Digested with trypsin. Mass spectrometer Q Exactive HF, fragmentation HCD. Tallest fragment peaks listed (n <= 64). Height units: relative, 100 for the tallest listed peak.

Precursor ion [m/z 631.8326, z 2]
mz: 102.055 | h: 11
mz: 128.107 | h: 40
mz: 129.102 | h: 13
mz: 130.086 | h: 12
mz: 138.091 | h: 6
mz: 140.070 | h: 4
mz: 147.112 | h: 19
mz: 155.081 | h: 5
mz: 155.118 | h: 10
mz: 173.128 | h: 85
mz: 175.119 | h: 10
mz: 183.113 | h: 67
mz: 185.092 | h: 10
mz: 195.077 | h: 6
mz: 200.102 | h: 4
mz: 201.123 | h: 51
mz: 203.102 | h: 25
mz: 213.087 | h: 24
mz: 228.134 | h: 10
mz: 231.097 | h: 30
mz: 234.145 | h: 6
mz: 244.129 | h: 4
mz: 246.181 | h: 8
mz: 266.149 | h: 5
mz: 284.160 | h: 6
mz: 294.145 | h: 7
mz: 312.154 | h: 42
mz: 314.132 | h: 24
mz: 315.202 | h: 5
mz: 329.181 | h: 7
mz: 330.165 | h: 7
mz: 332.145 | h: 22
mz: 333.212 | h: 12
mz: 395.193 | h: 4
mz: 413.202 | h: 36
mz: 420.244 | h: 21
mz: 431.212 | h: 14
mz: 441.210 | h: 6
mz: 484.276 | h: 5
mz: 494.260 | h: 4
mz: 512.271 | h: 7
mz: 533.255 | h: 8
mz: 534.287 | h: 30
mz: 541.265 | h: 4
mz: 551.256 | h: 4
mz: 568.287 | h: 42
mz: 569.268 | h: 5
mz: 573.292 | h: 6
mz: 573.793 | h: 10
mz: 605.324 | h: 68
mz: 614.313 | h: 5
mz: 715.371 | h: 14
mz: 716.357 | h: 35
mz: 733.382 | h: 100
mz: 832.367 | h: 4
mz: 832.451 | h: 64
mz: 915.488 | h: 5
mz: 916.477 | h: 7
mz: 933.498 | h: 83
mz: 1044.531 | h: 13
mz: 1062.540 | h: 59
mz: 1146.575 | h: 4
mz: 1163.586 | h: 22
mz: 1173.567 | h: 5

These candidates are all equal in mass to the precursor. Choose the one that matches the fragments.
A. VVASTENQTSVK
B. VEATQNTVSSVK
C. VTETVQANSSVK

Option C.

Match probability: 99%
Peak identities: 102.055: imm. E; 129.102: y1-18; 130.086: y1-17; 147.112: y1; 173.128: a2; 183.113: b2-18; 200.102: int QA; 201.123: b2; 203.102: int TE-28; 213.087: int TE-18; 228.134: int VQ; 231.097: int TE; 246.181: y2; 312.154: b3-18; 314.132: int TET-18; 315.202: y3-18; 329.181: int TVQ; 330.165: b3; 332.145: int TET; 333.212: y3; 413.202: b4-18; 420.244: y4; 431.212: b4; 512.271: b5-18; 534.287: y5; 573.292: y11-18^2; 605.324: y6; 715.371: y7-18; 716.357: y7-17; 733.382: y7; 832.451: y8; 915.488: y9-18; 916.477: y9-17; 933.498: y9; 1044.531: y10-18; 1062.540: y10; 1163.586: y11